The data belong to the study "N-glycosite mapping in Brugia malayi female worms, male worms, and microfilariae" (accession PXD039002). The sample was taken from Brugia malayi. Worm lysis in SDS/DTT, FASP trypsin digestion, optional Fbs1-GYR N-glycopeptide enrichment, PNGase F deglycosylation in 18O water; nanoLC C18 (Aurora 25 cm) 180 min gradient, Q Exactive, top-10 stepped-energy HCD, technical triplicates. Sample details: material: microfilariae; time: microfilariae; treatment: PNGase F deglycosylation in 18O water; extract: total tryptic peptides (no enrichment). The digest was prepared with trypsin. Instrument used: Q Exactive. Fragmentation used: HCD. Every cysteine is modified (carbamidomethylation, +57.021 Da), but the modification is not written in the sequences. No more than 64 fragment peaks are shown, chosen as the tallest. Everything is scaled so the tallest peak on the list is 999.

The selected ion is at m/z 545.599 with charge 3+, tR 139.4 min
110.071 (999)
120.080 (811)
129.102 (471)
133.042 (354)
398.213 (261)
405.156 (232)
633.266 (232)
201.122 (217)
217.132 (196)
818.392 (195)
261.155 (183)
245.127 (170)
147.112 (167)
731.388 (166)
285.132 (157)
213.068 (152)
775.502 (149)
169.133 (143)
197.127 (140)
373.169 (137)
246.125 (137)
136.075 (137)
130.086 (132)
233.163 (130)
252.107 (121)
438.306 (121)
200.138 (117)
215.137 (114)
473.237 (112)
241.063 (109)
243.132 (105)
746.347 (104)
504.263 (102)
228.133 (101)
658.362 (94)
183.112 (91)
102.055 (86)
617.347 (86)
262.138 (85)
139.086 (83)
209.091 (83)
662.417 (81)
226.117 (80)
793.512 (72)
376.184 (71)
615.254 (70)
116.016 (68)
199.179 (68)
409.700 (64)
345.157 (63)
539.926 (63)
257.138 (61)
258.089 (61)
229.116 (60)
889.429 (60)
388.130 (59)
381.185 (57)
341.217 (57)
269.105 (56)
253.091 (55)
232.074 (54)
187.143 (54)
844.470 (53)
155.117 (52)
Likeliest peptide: CPFLDIACLFHNK
P(correct): 99%
Other contenders: none close
Modifications: only the fixed ones
Formula: C74H111N19O19S2
Matched intensity: 64%
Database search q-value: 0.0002
Observed mass: 1633.775 Da
Matched peaks:
ion	m/z
immonium H	110.071
immonium F	120.080
y(1)-H2O	129.102
y(1)-NH3	130.086
a(1)	133.042
y(1)	147.112
int LD-CO	201.122
int PF-CO	217.132
int LD	229.116
int AC	232.074
int PF	245.127
int HN	252.107
int FH-CO	257.138
b(2)	258.089
y(2)	261.155
int FH	285.132
int IAC	345.157
int FLD	376.184
y(3)-NH3	381.185
y(3)	398.213
b(3)	405.156
y(6)^2+	409.700
int PFLD	473.237
precursor-NH3^3+	539.926
b(5)-H2O	615.254
b(5)	633.266
y(5)	658.362
b(6)	746.347
y(6)	818.392
y(7)	889.429